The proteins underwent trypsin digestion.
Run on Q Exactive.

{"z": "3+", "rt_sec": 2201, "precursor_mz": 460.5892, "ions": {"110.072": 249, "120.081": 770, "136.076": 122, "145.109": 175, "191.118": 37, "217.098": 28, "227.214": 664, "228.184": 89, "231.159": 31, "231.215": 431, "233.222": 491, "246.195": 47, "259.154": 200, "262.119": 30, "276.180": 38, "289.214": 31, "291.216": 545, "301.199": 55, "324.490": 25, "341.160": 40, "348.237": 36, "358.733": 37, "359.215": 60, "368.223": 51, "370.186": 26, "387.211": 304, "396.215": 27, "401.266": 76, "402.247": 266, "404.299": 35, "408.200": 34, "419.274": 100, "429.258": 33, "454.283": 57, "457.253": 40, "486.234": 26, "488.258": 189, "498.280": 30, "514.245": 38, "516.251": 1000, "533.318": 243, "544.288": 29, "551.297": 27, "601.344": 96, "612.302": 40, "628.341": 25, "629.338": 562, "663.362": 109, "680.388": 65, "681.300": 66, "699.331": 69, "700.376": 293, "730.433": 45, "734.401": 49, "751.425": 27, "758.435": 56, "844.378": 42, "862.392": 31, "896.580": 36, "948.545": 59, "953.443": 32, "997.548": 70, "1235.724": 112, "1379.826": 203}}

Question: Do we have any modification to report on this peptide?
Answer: Yes, namely an iTRAQ 4-plex tag on the N-terminus and an iTRAQ 4-plex tag on K9.

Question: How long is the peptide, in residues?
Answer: 9 residues in total.

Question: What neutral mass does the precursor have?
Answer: M = (m/z − 1.00728) × 3 = 1378.746 Da.

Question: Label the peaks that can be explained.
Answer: 291.216 is y1; 419.274 is y2; 533.318 is y3; 680.388 is y4; 751.425 is y5; 259.154 is b1; 387.211 is b2; 516.251 is b3; 629.338 is b4; 700.376 is b5; 401.266 is y2-H2O; 402.247 is y2-NH3; 663.362 is y4-NH3; 734.401 is y5-NH3; 370.186 is b2-NH3; 231.159 is a1; 359.215 is a2; 488.258 is a3; 601.344 is a4; 262.119 is internal-FN; 120.081 is F immonium; 145.109 is cleaved tag

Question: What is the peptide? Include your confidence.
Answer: (itraq4)-NQELAFNQK(itraq4), 99%

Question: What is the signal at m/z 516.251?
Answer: Ion b3 is the peak at m/z 516.251: the first 3 residues (NQE), charge 1+.

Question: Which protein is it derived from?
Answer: Uroporphyrin-III C-methyltransferase (hemX, A0A1D3E8U2), residues 81 to 89; number of other genes with the same peptide: 2.

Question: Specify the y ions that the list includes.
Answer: y1, y2, y3, y4 and y5.